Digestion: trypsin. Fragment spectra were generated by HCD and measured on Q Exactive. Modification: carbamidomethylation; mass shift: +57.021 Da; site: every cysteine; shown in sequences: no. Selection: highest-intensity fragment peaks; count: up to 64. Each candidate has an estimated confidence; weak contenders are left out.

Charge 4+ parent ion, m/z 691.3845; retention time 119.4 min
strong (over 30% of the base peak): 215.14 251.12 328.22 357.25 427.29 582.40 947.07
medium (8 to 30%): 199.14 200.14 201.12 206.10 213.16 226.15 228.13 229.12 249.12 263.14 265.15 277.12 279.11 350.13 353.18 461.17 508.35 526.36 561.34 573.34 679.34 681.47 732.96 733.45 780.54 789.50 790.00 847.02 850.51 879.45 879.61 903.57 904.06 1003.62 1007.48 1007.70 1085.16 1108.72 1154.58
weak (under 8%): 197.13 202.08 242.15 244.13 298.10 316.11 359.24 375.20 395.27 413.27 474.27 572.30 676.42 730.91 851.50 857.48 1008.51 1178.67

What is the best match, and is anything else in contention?
#1 MFEGEYLSLDLLDKTGAVVVPKPIK [high, 99%]

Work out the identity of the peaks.
* 357.25 = y3
* 582.40 = y5
* 681.47 = y6
* 780.54 = y7
* 879.61 = y8
* 1108.72 = y11
* 676.42 = y13²⁺
* 732.96 = y14²⁺
* 789.50 = y15²⁺
* 847.02 = y16²⁺
* 903.57 = y17²⁺
* 947.07 = y18²⁺
* 1003.62 = y19²⁺
* 1085.16 = y20²⁺
* 279.11 = b2
* 251.12 = a2
* 197.13 = int VP
* 199.14 = int VV
* 201.12 = int LS
* 226.15 = int PK
* 228.13 = int GAV
* 229.12 = int LD
* 244.13 = int DK
* 249.12 = int FE-CO
* 277.12 = int FE
* 298.10 = int EGE-H2O
* 316.11 = int EGE
* 350.13 = int GEY
* 395.27 = int VVVP
* 790.00 = y15²⁺ iso1

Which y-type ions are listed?
y3, y5, y6, y7, y8, y11, y13, y14, y15, y16, y17, y18, y19 and y20.